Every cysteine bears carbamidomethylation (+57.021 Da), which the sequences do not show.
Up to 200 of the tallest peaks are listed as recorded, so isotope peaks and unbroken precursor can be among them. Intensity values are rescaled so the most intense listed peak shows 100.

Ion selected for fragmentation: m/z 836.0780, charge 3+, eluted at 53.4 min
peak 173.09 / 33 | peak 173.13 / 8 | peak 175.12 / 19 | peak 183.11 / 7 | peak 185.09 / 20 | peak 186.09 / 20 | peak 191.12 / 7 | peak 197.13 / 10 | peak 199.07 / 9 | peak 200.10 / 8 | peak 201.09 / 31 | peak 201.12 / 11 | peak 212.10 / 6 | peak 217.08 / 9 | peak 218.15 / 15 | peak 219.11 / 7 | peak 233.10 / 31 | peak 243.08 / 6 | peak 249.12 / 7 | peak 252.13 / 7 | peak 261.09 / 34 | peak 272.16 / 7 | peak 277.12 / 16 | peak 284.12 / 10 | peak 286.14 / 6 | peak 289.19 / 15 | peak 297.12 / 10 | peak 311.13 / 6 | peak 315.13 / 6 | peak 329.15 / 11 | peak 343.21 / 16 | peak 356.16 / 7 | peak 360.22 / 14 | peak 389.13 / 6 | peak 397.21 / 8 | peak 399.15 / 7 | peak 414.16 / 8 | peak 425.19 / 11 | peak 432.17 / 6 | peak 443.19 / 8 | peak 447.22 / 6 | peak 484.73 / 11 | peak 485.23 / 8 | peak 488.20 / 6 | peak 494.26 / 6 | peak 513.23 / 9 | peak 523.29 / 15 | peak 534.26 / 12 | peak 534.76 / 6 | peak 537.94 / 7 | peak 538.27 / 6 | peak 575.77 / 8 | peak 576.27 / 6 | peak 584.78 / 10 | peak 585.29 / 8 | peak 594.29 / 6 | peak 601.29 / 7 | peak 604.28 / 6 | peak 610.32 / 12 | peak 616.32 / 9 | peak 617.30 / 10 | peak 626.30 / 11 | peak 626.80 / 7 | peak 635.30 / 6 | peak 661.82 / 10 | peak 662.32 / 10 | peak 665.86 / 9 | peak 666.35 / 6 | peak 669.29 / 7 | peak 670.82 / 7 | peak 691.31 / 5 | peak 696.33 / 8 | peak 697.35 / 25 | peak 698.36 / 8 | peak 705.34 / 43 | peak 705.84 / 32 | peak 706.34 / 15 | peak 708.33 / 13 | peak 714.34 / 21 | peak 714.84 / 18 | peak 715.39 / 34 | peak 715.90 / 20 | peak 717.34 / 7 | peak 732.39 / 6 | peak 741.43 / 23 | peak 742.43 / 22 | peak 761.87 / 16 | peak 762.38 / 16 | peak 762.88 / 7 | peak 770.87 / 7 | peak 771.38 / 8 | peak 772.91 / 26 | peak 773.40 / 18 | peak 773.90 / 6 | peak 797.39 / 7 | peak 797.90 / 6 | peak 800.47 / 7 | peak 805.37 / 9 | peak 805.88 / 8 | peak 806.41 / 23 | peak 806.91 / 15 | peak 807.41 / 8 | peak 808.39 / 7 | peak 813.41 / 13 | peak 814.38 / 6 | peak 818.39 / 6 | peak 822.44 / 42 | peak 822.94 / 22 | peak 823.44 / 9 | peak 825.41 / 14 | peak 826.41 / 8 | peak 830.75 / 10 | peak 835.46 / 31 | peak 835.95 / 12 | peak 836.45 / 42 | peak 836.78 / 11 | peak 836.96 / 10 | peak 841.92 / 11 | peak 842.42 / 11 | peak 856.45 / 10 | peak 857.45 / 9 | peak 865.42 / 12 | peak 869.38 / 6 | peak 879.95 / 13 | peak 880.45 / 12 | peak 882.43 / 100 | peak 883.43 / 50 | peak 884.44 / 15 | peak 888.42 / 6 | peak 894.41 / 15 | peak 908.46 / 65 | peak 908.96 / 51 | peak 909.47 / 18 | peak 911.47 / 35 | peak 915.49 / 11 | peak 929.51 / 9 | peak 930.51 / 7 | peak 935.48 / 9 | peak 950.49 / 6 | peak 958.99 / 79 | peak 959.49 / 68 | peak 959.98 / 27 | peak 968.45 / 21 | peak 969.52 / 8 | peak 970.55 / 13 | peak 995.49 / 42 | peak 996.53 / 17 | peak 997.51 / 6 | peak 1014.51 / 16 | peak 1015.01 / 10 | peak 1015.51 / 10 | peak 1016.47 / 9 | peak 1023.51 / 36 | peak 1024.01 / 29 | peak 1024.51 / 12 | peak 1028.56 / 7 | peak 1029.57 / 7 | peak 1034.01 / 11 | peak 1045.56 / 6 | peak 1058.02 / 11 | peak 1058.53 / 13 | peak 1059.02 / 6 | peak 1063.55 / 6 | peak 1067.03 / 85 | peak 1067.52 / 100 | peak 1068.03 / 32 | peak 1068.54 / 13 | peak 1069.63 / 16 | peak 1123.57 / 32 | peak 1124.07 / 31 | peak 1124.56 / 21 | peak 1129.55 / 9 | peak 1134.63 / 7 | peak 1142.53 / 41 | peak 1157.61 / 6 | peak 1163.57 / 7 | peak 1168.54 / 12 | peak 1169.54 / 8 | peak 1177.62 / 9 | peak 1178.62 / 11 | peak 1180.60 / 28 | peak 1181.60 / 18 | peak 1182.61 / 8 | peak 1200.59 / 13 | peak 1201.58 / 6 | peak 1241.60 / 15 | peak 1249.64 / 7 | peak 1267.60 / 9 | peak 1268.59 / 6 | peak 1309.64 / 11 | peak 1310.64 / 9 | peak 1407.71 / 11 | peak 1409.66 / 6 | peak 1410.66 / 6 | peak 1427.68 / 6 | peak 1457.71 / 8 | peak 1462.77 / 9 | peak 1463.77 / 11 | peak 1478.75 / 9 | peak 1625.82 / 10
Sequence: EMLSETGDVDVVGEASTAAEALRR
Chance of being right: 0.99
Modifications: none
Elemental formula: C102H172N30O41S
Backbone bonds with an ion: 13 of 23
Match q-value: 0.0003
Source protein: Two-component system response regulator (FRAAL3783, Q0RJ86)
Position in protein: 21-44
Residues the ladder does not order: E1-M2, G13-E14, A15-R23
Annotation: [(175.12, "y1"), (233.10, "a2"), (243.08, "b2-H2O"), (261.09, "b2"), (286.14, "int VGE"), (443.19, "b4-H2O"), (523.29, "y10^2"), (616.32, "y12^2"), (665.86, "y13^2"), (715.39, "y14^2"), (715.90, "y14^2 M+1"), (772.91, "y15^2"), (773.40, "y15^2 M+1"), (773.90, "y15^2 M+2"), (822.44, "y16^2"), (822.94, "y16^2 M+1"), (823.44, "y16^2 M+2"), (879.95, "y17^2"), (880.45, "y17^2 M+1"), (908.46, "y18^2"), (908.96, "y18^2 M+1"), (909.47, "y18^2 M+2"), (958.99, "y19^2"), (959.49, "y19^2 M+1"), (959.98, "y19^2 M+2"), (1023.51, "y20^2"), (1024.01, "y20^2 M+1"), (1024.51, "y20^2 M+2"), (1028.56, "y10-NH3"), (1029.57, "y10-NH3 M+1"), (1058.02, "y21-H2O^2"), (1058.53, "y21-H2O^2 M+1"), (1059.02, "y21-H2O^2 M+2"), (1067.03, "y21^2"), (1067.52, "y21^2 M+1"), (1068.03, "y21^2 M+2"), (1068.54, "y21^2 M+3"), (1123.57, "y22^2"), (1124.07, "y22^2 M+1")]

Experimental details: The sample material stems from Frankia alni ACN14a. Recorded for this sample: strain: ACN14a. Proteolysis: trypsin. The instrument used was Q Exactive.